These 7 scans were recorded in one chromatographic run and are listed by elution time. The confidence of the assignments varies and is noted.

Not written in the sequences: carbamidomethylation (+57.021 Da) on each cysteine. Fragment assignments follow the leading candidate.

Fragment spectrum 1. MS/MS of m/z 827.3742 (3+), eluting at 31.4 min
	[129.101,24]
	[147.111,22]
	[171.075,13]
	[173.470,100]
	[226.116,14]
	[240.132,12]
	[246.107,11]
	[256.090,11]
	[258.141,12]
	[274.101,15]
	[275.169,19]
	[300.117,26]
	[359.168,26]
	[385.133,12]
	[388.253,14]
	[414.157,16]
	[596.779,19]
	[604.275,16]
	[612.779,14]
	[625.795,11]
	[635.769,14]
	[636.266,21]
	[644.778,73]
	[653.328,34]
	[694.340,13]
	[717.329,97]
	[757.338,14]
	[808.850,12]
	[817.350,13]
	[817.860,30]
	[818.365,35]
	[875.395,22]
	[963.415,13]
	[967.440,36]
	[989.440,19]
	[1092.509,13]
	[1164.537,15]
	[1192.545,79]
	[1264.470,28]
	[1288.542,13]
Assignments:
717.329  y7
359.168  y7 2+
875.395  y9
989.440  y10
1288.542  y13
644.778  y13 2+
757.338  y16 2+
274.101  b3
967.440  b11
1192.545  b14
596.779  b14 2+
653.328  y7-CH4SO
612.779  y13-CH4SO 2+
635.769  y13-H2O 2+
636.266  y13-NH3 2+
256.090  b3-H2O
246.107  a3
171.075  internal-P[Oxidation]G
226.116  internal-GPA
300.117  internal-P[Oxidation]GE
414.157  internal-P[Oxidation]GEN
Plausible peptides:
* GDTGPAGPKGEPGAP[Oxidation]GENGTP[Oxidation]GAM[Oxidation]GPR (confidence 0.30)
* GDTGPAGPKGEPGAP[Oxidation]GENGTP[Oxidation]GAMGP[Oxidation]R (confidence 0.10)

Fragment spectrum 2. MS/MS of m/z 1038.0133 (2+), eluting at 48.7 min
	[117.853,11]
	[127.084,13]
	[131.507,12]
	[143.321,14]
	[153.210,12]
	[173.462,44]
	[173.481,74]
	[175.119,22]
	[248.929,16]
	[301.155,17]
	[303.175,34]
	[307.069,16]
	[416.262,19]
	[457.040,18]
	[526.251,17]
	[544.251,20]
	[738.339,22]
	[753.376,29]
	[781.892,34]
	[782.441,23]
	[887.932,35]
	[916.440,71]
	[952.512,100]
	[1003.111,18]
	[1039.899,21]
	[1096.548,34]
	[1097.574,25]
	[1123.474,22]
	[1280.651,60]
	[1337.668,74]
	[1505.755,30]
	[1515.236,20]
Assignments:
175.119  y1
303.175  y3
416.262  y4
782.441  y8
952.512  y10
1280.651  y14
1337.668  y15
1505.755  y17
753.376  y17 2+
781.892  y18 2+
887.932  y20 2+
916.440  y21 2+
738.339  b9
Plausible peptides:
* GSVGPDGPAGP[Oxidation]AGSP[Oxidation]GPP[Oxidation]GVIGAR (confidence 0.35)

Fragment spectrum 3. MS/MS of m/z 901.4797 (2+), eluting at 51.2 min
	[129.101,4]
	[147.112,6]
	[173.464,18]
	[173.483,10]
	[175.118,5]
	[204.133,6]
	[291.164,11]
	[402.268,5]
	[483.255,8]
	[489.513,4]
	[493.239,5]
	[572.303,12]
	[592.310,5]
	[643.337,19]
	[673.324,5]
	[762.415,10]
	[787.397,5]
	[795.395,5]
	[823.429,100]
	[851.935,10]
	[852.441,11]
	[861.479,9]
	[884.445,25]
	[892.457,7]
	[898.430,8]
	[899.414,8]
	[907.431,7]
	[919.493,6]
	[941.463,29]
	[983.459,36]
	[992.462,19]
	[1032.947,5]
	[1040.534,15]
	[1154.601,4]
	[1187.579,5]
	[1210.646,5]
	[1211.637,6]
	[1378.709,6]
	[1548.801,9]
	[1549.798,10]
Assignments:
147.112  y1
204.133  y2
291.164  y3
787.397  y9
884.445  y10
941.463  y11
1040.534  y12
1210.646  y14
1378.709  y16
1548.801  y18
823.429  y19 2+
851.935  y20 2+
592.310  b7
762.415  b9
861.479  b10
129.101  a2
892.457  precursor-H2O 2+
493.239  internal-PP[Oxidation]GPAG
852.441  y20 2+ isotope
1549.798  y18 isotope
Plausible peptides:
* VGPP[Oxidation]GPAGIVGPP[Oxidation]GPTGASGK (confidence 0.65)

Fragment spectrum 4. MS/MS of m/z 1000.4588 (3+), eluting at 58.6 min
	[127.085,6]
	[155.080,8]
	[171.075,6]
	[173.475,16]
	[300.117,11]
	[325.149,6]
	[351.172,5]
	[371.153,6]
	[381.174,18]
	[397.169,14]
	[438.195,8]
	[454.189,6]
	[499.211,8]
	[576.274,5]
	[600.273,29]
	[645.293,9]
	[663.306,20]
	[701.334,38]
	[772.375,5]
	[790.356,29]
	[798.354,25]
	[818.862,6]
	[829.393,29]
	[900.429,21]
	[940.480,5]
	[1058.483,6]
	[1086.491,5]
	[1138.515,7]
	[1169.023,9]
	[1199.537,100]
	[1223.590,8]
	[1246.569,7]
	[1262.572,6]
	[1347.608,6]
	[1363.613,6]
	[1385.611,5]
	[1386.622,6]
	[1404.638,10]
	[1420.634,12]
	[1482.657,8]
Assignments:
701.334  y7
351.172  y7 2+
772.375  y8
829.393  y9
900.429  y10
1086.491  y12
1199.537  y13
600.273  y13 2+
1385.611  y15
1482.657  y16
790.356  y17 2+
818.862  y18 2+
1169.023  y25 2+
155.080  b2
325.149  b4
576.274  b7
663.306  b8
1058.483  b12
1262.572  b14
1363.613  b15
1420.634  b16
645.293  b8-H2O
127.085  a2
171.075  internal-P[Oxidation]G
300.117  internal-GEP[Oxidation]
371.153  internal-P[Oxidation]GEA
381.174  internal-PPGE
397.169  internal-PGEP[Oxidation]
454.189  internal-PGEP[Oxidation]G
499.211  internal-P[Oxidation]GEAGA
1386.622  y15 isotope
Plausible peptides:
* GPP[Oxidation]GPPGSPGP[Oxidation]QGFTGPPGEP[Oxidation]GEAGAP[Oxidation]GAMGPR (confidence 0.30)

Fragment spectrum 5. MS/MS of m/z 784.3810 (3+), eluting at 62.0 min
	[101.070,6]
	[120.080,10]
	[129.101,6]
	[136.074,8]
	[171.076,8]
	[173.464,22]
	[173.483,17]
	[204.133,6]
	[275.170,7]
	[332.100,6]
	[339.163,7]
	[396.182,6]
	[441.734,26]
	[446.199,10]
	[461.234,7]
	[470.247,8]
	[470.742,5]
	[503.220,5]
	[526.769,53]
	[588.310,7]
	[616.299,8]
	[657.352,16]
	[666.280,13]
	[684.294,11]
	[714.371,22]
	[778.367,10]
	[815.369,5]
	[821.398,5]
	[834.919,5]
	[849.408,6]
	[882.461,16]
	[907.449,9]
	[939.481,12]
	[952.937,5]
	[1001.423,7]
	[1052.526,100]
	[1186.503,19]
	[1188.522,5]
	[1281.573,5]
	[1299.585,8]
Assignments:
204.133  y2
275.170  y3
461.234  y5
657.352  y7
714.371  y8
882.461  y10
441.734  y10 2+
939.481  y11
470.247  y11 2+
1052.526  y12
526.769  y12 2+
684.294  b8
1001.423  b11
1186.503  b13
1299.585  b14
129.101  y1-H2O
666.280  b8-H2O
1281.573  b14-H2O
778.367  precursor-H2O 3+
171.076  internal-P[Oxidation]G
339.163  internal-P[Oxidation]GPA
396.182  internal-P[Oxidation]GPAG
446.199  internal-P[Oxidation]GFQ
503.220  internal-P[Oxidation]GFQG
616.299  internal-P[Oxidation]GFQGL
101.070  imm. Q
120.080  imm. F
Plausible peptides:
* GEQGPSGAP[Oxidation]GFQGLP[Oxidation]GPAGPVGEAGK (confidence 0.40)

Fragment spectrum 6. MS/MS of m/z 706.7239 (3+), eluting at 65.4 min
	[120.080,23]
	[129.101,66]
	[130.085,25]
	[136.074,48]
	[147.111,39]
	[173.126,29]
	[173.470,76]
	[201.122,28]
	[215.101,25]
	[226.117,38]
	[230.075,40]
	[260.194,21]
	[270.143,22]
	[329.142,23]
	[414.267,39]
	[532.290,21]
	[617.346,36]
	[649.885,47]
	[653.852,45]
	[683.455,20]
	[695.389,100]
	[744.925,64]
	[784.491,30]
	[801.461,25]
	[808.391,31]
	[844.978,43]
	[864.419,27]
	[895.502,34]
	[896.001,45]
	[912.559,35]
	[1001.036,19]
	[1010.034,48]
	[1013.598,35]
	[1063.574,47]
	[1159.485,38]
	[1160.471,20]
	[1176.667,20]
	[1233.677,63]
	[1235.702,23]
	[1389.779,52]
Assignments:
147.111  y1
260.194  y2
414.267  y4
683.455  y6
784.491  y7
912.559  y8
1013.598  y9
1176.667  y10
1233.677  y11
617.346  y11 2+
1389.779  y13
695.389  y13 2+
744.925  y14 2+
801.461  y15 2+
844.978  y16 2+
895.502  y17 2+
1010.034  y19 2+
215.101  b2
329.142  b3
129.101  y1-H2O
130.085  y1-NH3
1001.036  y19-H2O 2+
173.126  internal-SL-CO
201.122  internal-SL
230.075  internal-N[Deamidated]N
136.074  imm. Y
896.001  y17 2+ isotope
Plausible peptides:
* VN[Deamidated]NTSLVGVGYTQTLRPGIK (confidence 0.98)

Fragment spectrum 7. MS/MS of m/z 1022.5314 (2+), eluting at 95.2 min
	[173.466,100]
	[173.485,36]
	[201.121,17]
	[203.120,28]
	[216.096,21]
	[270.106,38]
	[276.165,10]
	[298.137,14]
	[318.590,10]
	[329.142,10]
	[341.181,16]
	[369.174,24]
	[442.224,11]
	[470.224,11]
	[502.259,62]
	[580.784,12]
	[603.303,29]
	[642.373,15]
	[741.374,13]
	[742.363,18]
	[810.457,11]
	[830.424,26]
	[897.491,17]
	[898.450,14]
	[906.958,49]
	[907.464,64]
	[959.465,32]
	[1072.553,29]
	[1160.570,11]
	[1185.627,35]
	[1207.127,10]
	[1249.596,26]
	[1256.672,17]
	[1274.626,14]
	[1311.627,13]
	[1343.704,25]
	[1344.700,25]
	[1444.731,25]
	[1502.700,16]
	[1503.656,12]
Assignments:
276.165  y2
502.259  y4
603.303  y5
830.424  y7
959.465  y8
1072.553  y9
1185.627  y10
1256.672  y11
1343.704  y12
1444.731  y13
906.958  y17 2+
898.450  y17-NH3 2+
203.120  a2
270.106  internal-PGD
369.174  internal-VPGD
907.464  y17 2+ isotope
1344.700  y12 isotope
Plausible peptides:
* MVPGDVTSALLENLTPETR selected as M+1 (confidence 0.99)

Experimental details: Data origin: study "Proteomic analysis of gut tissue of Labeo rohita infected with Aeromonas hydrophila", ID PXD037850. Material from Labeo rohita was analysed. Sample details: material: intestine tissue; treatment: vehicle (PBS injection); time: 48 hours post infection. The proteins were cleaved with trypsin. Which instrument and fragmentation? Orbitrap Fusion and HCD.